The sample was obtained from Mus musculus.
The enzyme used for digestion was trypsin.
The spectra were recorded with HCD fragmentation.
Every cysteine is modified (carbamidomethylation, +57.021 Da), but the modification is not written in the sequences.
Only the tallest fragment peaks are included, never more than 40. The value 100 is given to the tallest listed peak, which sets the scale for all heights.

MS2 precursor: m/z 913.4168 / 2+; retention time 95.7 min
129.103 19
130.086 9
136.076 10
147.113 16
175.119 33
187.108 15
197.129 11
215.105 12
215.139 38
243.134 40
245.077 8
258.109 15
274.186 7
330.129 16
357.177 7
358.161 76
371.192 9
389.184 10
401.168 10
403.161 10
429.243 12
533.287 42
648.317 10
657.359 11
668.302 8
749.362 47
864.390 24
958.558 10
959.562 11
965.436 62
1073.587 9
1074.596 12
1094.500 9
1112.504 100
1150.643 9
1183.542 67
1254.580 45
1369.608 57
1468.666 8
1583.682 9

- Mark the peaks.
  175.119 y1, 187.108 int(DV-CO), 215.105 int(DV), 215.139 a2, 243.134 b2, 245.077 int(ED), 258.109 int(DAA), 274.186 y2, 330.129 int(DVD), 357.177 int(VDAA), 358.161 b3, 401.168 int(DVDA), 533.287 y4, 648.317 y5, 749.362 y6, 864.390 y7, 965.436 y8, 1094.500 y9-H2O, 1112.504 y9, 1183.542 y10, 1254.580 y11, 1369.608 y12, 1468.666 y13

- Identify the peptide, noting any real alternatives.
    LEDVDAAFTDTDCVVR: very high, 99%

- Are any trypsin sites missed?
  No site was missed.

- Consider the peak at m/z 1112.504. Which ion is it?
  Assignment for m/z 1112.504: y9, i.e. the last 9 residues (FTDTDCVVR), charge 1+.

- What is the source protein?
  Ubiquitin carboxyl-terminal hydrolase 19 (Usp19, Q3UJD6), residues 78 to 93.

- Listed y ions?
  y1, y2, y4, y5, y6, y7, y8, y9, y10, y11, y12 and y13.